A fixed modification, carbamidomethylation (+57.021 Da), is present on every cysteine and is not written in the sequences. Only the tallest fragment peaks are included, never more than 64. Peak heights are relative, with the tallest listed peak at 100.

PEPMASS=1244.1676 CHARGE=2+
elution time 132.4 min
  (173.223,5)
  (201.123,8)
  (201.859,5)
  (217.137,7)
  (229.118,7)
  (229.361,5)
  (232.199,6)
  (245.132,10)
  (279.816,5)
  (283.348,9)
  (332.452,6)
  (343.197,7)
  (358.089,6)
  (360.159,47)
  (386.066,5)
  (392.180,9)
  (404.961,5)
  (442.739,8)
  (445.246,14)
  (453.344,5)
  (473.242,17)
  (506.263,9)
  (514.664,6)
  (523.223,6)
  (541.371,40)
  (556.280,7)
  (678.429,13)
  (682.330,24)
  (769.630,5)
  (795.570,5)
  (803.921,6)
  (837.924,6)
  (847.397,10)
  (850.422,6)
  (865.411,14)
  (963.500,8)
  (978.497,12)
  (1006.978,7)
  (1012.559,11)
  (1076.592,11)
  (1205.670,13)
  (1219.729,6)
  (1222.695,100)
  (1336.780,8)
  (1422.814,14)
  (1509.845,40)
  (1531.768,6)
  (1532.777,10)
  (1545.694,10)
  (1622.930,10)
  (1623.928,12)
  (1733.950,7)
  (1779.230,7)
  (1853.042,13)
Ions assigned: 201.12 (int(IS)); 217.14 (a2); 229.12 (int(LD)); 245.13 (b2); 343.20 (int(TQI)); 360.16 (b3); 392.18 (int(DIY)); 445.25 (a4); 473.24 (b4); 506.26 (int(IYTQ)); 541.37 (y5); 678.43 (y6); 682.33 (int(PIGYNH)); 847.40 (b7-H2O); 865.41 (b7); 978.50 (b8); 1012.56 (y9); 1205.67 (y11-NH3); 1222.70 (y11); 1422.81 (y13); 1509.85 (y14); 1622.93 (y15); 1623.93 (y15 13C); 1733.95 (y16-NH3)
Top candidate: MLDIYTQISSIPIGYNHPALLK
ID confidence: 0.99
Mods: none
Formula: C115H183N27O32S
Explained intensity: 69%
Backbone bonds with an ion: 10 of 21
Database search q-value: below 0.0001
Organism: Dicentrarchus labrax
Measured neutral mass: 2486.321 Da

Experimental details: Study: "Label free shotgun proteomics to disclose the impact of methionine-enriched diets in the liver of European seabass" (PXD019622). Source species: Dicentrarchus labrax. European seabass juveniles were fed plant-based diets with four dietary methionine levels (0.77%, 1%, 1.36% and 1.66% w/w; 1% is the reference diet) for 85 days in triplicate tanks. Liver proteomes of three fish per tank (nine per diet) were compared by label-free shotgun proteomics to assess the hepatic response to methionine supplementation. The sample: material: liver; time: 85 days of feeding. The enzyme used for digestion was trypsin. Acquisition was done on Q Exactive.